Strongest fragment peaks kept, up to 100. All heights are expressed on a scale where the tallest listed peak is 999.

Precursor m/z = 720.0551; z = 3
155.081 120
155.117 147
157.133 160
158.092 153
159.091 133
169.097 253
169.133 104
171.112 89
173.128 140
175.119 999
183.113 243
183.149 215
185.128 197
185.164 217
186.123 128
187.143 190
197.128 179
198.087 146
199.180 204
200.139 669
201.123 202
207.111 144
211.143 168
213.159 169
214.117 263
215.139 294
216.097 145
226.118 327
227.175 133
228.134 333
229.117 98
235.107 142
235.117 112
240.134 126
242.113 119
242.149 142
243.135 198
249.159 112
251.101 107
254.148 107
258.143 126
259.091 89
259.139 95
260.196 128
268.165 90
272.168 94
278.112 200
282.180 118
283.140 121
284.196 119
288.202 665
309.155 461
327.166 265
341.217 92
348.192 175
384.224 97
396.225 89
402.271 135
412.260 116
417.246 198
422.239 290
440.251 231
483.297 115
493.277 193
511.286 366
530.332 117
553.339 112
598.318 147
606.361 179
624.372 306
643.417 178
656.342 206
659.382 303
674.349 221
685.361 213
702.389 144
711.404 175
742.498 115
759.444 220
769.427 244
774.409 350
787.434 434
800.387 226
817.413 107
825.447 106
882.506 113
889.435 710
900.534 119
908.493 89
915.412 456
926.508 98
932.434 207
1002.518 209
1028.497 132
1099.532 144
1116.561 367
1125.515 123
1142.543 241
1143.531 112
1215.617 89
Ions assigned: y1 +R (175.12); y2 +L (288.20); y3 +E (417.25); y5 +NK (659.38); y6 +D (774.41); y7 +D (889.44); b2 +LP (211.14); b3 +A (282.18); b5 +GT (440.25); b6 +I (553.34); b7 +A (624.37); b8 +Y (787.43); y1-17 (158.09); y9-17 (1142.54); b5-18 (422.24); b7-18 (606.36); b8-18 (769.43); b9-18 (882.51); a2 (183.15); a8 (759.44); int. PAG (226.12); int. PAGT (327.17); int. IAY (348.19); int. PAGTIA (511.29)
Candidate sequences:
1. LPAGTIAYLVNRDDNKELR	90%
Modifications: none
Formula: C94H156N28O30
Precursor error: -5.0 ppm
Matched intensity: 37%
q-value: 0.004
Measured neutral mass: 2157.143 Da

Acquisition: Peptides were produced with trypsin as the protease. Ions fragmented via HCD.